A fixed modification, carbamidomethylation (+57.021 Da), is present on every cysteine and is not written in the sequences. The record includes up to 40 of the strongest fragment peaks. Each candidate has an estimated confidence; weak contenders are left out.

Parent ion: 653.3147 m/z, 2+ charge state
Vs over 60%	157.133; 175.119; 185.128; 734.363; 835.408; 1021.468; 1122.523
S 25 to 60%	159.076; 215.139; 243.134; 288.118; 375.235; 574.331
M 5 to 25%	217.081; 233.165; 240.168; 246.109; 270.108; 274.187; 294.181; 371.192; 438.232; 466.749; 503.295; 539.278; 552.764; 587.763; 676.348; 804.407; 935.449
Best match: LEQMQHTGSFK
Confidence in the match: very high, 99%
Modifications: none
Chemical formula: C56H88N16O18S
Monoisotopic mass: 1304.6183 Da
Mass error: -2.7 ppm
Cleavages seen: 7 of 10
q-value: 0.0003
Protein match: Pyridoxal-phosphate dependent enzyme family protein (SPO3341, Q5LN71)
Species: Ruegeria pomeroyi
Stretches of unproven order: L1-E2, G8-S9, F10-K11
Annotated peaks:
  243.134 b2
  215.139 a2
  935.449 y8
  371.192 b3
  676.348 y6
  539.278 y5
  804.407 y7
  438.232 y4
  587.763 y10-H2O^2
  294.181 y2

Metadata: Species in the dataset: Alteromonas macleodii and Ruegeria pomeroyi DSS-3. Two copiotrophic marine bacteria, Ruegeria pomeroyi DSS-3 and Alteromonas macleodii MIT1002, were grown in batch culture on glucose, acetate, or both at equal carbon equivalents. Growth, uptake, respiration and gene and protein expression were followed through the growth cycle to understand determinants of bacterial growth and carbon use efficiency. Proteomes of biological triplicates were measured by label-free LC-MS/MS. Sample details: strain: DSS-3; material: cells; medium: acetate. Proteins were proteolysed with trypsin. MS instrument: Orbitrap Fusion.